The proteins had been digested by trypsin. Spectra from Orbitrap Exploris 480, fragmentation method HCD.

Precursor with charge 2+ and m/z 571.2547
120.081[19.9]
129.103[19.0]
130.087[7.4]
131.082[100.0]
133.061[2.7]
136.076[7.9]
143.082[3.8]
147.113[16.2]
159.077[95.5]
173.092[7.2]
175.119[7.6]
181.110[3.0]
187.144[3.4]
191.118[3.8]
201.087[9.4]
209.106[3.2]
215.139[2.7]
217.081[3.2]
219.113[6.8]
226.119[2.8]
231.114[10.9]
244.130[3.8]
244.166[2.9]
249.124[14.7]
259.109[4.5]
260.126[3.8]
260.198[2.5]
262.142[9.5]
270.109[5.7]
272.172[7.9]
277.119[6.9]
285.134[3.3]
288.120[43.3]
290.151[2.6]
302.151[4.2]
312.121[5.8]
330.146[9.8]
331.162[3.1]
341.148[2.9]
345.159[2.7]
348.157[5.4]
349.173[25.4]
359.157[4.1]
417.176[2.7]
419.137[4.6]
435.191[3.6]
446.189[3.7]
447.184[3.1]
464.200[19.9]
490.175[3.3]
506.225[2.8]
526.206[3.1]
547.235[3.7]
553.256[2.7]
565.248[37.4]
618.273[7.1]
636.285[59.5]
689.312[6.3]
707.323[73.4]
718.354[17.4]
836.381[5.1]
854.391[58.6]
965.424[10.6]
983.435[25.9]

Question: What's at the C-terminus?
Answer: It is lysine (K).

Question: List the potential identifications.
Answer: SAEFAATDSDK
Estimated confidence: high
Other candidates: none

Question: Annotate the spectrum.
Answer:
131.082: a(2)
159.077: b(2)
707.323: y(7)
636.285: y(6)
854.391: y(8)
288.120: b(3)
565.248: y(5)
983.435: y(9)
349.173: y(3)
120.081: imm. F
464.200: y(4)
129.103: y(1)-H2O
147.113: y(1)
249.124: EF-CO internal
965.424: y(9)-H2O
330.146: AEF-H2O internal
262.142: y(2)
201.087: AE internal
130.087: y(1)-NH3
173.092: AT internal
618.273: y(6)-H2O
277.119: EF internal
219.113: FA internal
689.312: y(7)-H2O
270.109: b(3)-H2O
348.157: AEF internal
836.381: y(8)-H2O
259.109: EF-H2O internal
359.157: AATD internal
191.118: FA-CO internal
244.130: y(2)-H2O
260.126: a(3)
143.082: AA internal
446.189: y(4)-H2O
547.235: y(5)-H2O
435.191: b(4)
217.081: TD internal
331.162: y(3)-H2O
506.225: b(5)
345.159: y(7)-H2O²⁺
417.176: b(4)-H2O
290.151: FAA internal

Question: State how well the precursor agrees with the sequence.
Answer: +1.2 ppm, based on a calculated m/z of 571.2540.